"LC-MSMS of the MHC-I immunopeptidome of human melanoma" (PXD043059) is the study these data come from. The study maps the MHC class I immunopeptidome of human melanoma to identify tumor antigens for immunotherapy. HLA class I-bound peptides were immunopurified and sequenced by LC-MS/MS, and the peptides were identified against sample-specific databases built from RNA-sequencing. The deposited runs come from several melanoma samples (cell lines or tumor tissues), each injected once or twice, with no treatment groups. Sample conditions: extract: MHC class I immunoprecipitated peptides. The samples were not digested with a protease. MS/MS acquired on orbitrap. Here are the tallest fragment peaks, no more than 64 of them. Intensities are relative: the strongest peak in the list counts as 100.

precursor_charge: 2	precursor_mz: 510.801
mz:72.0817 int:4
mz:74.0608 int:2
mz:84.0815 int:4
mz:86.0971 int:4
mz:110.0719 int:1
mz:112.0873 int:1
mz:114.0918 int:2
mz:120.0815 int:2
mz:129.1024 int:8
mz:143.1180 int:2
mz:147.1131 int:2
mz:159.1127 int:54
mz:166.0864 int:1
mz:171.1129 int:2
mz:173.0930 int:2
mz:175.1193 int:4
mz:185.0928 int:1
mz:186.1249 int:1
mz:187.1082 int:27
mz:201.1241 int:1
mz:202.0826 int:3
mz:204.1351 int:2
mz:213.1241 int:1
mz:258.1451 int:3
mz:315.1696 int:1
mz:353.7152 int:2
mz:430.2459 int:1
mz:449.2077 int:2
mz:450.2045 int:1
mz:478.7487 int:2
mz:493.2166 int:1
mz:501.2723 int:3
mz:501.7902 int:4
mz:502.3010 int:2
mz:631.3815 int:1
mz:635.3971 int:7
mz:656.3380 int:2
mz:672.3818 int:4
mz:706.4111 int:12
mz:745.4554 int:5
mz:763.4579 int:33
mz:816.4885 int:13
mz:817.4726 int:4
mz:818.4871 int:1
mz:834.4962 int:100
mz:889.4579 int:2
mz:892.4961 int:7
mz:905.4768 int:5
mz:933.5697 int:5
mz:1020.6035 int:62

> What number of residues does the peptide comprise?
It contains 10 residues.

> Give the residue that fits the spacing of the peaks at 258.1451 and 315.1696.
Delta = 57.0245; match: glycine (G) (residue mass 57.0215).

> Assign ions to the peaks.
834.4962 → y8
1020.6035 → precursor
159.1127 → a2
763.4579 → y7
187.1082 → b2
129.1024 → y1-H2O
635.3971 → y5
933.5697 → y9
817.4726 → b8
72.0817 → immonium V
84.0815 → immonium K-NH3
501.7902 → precursor-H2O^2
258.1451 → b3
120.0815 → immonium F
143.1180 → internal VA-CO
147.1131 → y1
204.1351 → y2
171.1129 → internal VA
315.1696 → b4
112.0873 → immonium R-NH3
186.1249 → y2-H2O

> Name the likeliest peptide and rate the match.
SVAGAFRKGK, probability 0.99

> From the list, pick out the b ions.
b2, b3, b4 and b8.